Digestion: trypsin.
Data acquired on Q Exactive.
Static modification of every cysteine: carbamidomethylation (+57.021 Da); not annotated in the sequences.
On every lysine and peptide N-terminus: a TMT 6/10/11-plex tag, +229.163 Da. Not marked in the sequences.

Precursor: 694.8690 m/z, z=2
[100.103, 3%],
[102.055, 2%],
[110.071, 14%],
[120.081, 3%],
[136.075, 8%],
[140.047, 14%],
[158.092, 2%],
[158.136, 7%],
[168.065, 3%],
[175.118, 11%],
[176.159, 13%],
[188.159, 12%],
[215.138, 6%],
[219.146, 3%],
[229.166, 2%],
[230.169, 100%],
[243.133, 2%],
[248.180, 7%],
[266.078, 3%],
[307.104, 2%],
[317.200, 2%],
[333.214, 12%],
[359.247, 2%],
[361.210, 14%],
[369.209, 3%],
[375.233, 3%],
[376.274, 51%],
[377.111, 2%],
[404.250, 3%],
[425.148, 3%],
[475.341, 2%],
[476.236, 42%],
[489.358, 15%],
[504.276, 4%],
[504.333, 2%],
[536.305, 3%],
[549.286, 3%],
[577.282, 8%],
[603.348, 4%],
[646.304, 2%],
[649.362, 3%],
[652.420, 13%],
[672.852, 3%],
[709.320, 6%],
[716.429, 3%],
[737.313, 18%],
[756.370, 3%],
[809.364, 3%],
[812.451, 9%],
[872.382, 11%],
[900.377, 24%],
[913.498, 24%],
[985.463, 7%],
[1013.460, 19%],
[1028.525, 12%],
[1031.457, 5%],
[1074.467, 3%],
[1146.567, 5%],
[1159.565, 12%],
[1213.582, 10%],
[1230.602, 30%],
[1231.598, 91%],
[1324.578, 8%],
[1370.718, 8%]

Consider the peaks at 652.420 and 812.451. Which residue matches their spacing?
Observed 160.031, residue mass 160.031, matched to cysteine (C) with carbamidomethylation.

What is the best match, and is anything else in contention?
MDTCYIK
Confidence: 99%

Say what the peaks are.
230.17 cleaved tag; 376.27 y1; 476.24 b2; 913.50 y5; 900.38 b5; 1013.46 b6; 737.31 b4; 489.36 y2; 361.21 b1; 652.42 y3; 1028.53 y6; 333.21 a1; 872.38 a5; 812.45 y4; 136.08 Y immonium; 577.28 b3; 985.46 a6; 709.32 a4; 549.29 a3; 425.15 int. TCY; 377.11 int. DTC; 359.25 y1-NH3

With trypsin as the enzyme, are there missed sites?
Zero.